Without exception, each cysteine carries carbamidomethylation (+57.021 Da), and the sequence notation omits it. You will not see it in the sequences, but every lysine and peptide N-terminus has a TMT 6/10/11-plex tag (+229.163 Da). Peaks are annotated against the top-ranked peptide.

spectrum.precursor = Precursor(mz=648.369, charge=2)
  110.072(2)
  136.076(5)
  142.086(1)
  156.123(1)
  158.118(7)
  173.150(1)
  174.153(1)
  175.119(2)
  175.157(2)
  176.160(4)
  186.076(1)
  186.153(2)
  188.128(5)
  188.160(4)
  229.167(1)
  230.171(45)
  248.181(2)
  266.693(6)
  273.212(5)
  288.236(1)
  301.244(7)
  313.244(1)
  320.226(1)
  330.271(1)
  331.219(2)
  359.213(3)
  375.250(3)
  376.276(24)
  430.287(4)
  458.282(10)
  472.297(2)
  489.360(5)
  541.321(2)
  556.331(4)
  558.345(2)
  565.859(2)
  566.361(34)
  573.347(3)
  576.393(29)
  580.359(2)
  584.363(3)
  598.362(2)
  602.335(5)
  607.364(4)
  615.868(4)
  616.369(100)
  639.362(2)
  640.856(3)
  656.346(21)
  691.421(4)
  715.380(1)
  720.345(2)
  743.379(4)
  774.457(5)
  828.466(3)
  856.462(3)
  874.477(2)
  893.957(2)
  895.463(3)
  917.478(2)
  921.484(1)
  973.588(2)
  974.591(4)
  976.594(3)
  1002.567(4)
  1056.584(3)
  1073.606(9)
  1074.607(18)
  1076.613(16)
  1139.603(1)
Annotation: 376.276 -> y1, 489.360 -> y2, 576.393 -> y3, 691.421 -> y4, 359.213 -> b1, 458.282 -> b2, 720.345 -> b4, 774.457 -> y5-CH4SO, 541.321 -> b3-CH4SO, 656.346 -> b4-CH4SO, 743.379 -> b5-CH4SO, 856.462 -> b6-CH4SO, 331.219 -> a1, 430.287 -> a2, 616.369 -> p-CH4SO²⁺, 639.362 -> p-H2O²⁺, 230.171 -> intact tag
Best candidate: EVM(+15.99)DSLK 0.99
Chemical formula: C50[13C]8H100N10[15N]2O18S | Calculated mass: 1294.7208 Da | Matched intensity: 56% | Bonds covered: 6 of 6 | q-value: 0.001 | Source protein: Structural maintenance of chromosomes protein 4 (Smc4, Q8CG47) | Location: 460-466 | Measured neutral mass: 1294.723 Da

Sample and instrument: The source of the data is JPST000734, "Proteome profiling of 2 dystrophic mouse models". organism=Mus musculus. Conditions of this sample: strain: C57BL/6 background; material: tibialis anterior muscle; health: mixed: healthy and Duchenne muscular dystrophy models; multiplexed genotypes: wild type, mdx, mdx52 (3 mice each); fraction: IEF fraction 42. The protease used was trypsin. Peptides were fragmented with HCD and the spectra were recorded on Q Exactive.